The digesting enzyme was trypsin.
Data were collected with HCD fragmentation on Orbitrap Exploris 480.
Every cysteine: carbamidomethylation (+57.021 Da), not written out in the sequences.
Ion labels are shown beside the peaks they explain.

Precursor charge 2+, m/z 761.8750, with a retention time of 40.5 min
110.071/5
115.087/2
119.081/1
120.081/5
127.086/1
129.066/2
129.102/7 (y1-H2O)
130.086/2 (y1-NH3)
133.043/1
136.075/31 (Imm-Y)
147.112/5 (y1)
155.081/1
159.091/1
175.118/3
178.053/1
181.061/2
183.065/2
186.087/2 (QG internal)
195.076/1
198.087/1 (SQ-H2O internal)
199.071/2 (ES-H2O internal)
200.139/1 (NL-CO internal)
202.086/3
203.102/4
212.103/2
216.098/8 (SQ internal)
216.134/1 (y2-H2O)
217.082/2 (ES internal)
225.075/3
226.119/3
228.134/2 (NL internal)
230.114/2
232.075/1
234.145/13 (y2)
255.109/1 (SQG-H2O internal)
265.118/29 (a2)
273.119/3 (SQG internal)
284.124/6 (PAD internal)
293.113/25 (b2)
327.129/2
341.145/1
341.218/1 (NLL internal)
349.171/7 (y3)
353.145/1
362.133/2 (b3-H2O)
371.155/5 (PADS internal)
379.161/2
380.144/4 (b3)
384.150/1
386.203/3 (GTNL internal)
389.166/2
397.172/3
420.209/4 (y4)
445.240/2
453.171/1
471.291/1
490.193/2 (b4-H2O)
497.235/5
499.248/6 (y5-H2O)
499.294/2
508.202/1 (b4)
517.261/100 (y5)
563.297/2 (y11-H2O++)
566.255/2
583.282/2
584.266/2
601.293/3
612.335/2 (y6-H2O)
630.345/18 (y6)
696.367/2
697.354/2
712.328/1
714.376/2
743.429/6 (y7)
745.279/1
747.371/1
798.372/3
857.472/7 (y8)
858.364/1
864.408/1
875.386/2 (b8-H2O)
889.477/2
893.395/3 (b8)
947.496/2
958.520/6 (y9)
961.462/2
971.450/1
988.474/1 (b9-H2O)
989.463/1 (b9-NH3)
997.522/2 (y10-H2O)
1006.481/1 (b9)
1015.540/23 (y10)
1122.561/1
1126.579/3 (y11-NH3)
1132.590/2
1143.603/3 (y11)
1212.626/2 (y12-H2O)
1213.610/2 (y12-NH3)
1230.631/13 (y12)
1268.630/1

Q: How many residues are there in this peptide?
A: Residue count: 14.

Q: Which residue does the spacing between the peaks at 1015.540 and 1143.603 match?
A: The spacing of 128.063 matches glutamine (Q), whose residue mass is 128.059.

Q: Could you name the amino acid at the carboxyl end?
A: K = lysine.

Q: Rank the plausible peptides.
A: YESQGTNLLPADSK (99%)

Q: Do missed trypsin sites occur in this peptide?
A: It has none.

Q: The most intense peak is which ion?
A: Peak m/z 517.261 -> y5: the last 5 residues (PADSK), charge 1+.